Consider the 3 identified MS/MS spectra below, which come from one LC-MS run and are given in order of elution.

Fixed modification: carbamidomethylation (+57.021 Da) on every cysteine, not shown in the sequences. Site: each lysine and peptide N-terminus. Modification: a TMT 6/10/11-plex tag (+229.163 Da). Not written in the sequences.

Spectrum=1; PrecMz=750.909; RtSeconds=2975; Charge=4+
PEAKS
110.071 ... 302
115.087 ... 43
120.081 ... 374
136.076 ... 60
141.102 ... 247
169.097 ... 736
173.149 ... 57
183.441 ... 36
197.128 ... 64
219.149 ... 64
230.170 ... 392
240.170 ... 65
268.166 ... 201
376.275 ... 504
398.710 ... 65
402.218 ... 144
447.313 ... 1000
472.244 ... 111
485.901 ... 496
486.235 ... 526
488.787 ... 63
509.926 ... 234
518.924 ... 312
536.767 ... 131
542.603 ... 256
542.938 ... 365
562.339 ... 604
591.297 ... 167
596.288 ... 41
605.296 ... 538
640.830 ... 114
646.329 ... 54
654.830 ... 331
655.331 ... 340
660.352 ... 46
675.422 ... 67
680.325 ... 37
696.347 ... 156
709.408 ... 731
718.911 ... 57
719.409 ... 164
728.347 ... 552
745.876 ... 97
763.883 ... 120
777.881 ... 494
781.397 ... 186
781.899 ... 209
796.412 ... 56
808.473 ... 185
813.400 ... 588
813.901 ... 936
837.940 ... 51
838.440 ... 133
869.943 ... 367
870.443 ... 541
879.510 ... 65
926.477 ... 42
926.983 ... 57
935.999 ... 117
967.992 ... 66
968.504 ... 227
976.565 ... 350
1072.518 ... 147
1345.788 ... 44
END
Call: GDLSGHFEHVM[Oxidation]VALITAPAVFDAK at M+1
Confidence: 99%
Could also be: none close
Elemental formula: C131[13C]8H217N31[15N]2O38S
Monoisotopic mass: 2998.5992 Da
Organism: Rattus norvegicus
Order not shown by the fragments: G1-D2, L3-H6, T16-A17
Assigned peaks: 110.071 imm(H); 120.081 imm(F); 141.102 int AP-CO; 169.097 int AP; 230.170 intact tag; 268.166 int PAV; 376.275 y1; 398.710 b6²⁺; 402.218 b2; 447.313 y2; 472.244 b7²⁺; 485.901 b11³⁺; 486.235 b11³⁺ 13C; 488.787 y7²⁺; 518.924 b12³⁺; 536.767 b8²⁺; 542.603 b13³⁺; 542.938 b13³⁺ 13C; 562.339 y3; 596.288 b9-H2O²⁺; 605.296 b9²⁺; 654.830 b10²⁺; 655.331 b10²⁺ 13C; 709.408 y4; 728.347 b11²⁺; 777.881 b12²⁺; 796.412 b6; 808.473 y5; 813.400 b13²⁺; 813.901 b13²⁺ 13C; 869.943 b14²⁺; 870.443 b14²⁺ 13C; 879.510 y6; 926.477 b15²⁺; 926.983 b15²⁺ 13C; 976.565 y7; 1072.518 b8

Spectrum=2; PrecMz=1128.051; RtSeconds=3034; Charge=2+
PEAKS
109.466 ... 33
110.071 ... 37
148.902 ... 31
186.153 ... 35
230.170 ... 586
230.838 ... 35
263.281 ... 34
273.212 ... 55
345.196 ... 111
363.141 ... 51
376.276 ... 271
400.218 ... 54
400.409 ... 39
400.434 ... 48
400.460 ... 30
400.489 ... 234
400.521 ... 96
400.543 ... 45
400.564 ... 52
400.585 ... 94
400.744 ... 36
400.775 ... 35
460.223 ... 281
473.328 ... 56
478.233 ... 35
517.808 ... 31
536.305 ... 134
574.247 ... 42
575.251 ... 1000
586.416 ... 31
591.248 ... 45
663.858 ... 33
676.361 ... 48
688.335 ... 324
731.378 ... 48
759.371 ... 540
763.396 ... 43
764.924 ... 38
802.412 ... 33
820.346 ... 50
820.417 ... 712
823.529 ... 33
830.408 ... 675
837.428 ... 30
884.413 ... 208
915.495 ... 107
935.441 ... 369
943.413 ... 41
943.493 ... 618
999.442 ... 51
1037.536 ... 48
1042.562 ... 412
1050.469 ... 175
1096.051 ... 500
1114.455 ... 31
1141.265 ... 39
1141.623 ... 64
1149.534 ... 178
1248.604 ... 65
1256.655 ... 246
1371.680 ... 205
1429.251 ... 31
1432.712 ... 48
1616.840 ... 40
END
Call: DDDIAALVVDN[Deamidated]GSGM[Oxidation]CK
Confidence: 99%
Could also be: none close
Elemental formula: C87[13C]8H157N21[15N]2O35S2
Monoisotopic mass: 2254.0863 Da
Organism: Rattus norvegicus
Order not shown by the fragments: G12-M15
Assigned peaks: 230.170 intact tag; 345.196 b1; 376.276 y1; 460.223 b2; 536.305 y2; 575.251 b3; 676.361 y4-CH4SO; 688.335 b4; 731.378 a5; 759.371 b5; 763.396 y5-CH4SO; 802.412 a6; 820.417 y6-CH4SO; 830.408 b6; 884.413 y6; 915.495 a7; 935.441 y7-CH4SO; 943.493 b7; 999.442 y7; 1042.562 b8; 1050.469 y8-CH4SO; 1096.051 precursor-CH4SO²⁺; 1141.623 b9; 1149.534 y9-CH4SO; 1248.604 y10-CH4SO; 1256.655 b10; 1371.680 b11; 1616.840 y14-CH4SO

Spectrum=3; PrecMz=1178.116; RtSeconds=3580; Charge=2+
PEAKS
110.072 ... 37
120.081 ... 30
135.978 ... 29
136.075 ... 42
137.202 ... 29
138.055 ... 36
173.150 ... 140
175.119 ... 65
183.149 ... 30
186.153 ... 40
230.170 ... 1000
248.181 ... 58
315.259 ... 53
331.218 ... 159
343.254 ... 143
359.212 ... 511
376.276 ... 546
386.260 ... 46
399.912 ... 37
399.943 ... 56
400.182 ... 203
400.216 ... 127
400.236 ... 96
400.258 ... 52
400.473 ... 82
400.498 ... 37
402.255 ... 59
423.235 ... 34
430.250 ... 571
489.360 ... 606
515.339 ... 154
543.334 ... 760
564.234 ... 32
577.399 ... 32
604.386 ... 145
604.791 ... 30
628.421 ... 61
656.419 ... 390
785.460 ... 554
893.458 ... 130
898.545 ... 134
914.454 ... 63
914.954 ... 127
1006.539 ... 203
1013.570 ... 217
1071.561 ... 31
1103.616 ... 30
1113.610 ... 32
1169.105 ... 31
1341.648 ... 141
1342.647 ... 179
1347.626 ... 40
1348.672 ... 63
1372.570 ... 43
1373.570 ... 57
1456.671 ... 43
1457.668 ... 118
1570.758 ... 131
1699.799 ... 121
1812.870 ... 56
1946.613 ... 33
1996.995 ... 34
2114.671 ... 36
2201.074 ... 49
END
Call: EALIEIDYGDLCEDLK at M+1
Confidence: 99%
Could also be: none close
Elemental formula: C98[13C]8H170N20[15N]2O35S
Monoisotopic mass: 2353.2129 Da
Order not shown by the fragments: Y8-D10, C12-E13
Assigned peaks: 136.075 imm(Y); 230.170 intact tag; 331.218 a1; 359.212 b1; 376.276 y1; 402.255 a2; 430.250 b2; 489.360 y2; 515.339 a3; 543.334 b3; 604.386 y3; 628.421 a4; 656.419 b4; 785.460 b5; 893.458 y5; 898.545 b6; 1006.539 y6; 1013.570 b7; 1169.105 precursor-NH3²⁺; 1341.648 y9; 1342.647 y9 13C; 1348.672 b10; 1456.671 y10; 1457.668 y10 13C

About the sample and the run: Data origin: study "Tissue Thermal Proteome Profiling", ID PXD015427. Sample: Rattus norvegicus. Thermal proteome profiling is applied to tissues from animals dosed with the histone deacetylase inhibitor panobinostat, and to whole blood, to map proteome-wide thermal stability and organ-specific target and off-target engagement. Samples heated across a temperature range are multiplexed with TMT10 labels, so each run holds several temperature points. Heated tissue or blood lysates processed with modified SP3, trypsin digestion, TMT10 labelling; shotgun LC-MS/MS on Q Exactive and Orbitrap Fusion Lumos. The sample was digested using trypsin. The peptide ions were fragmented by HCD.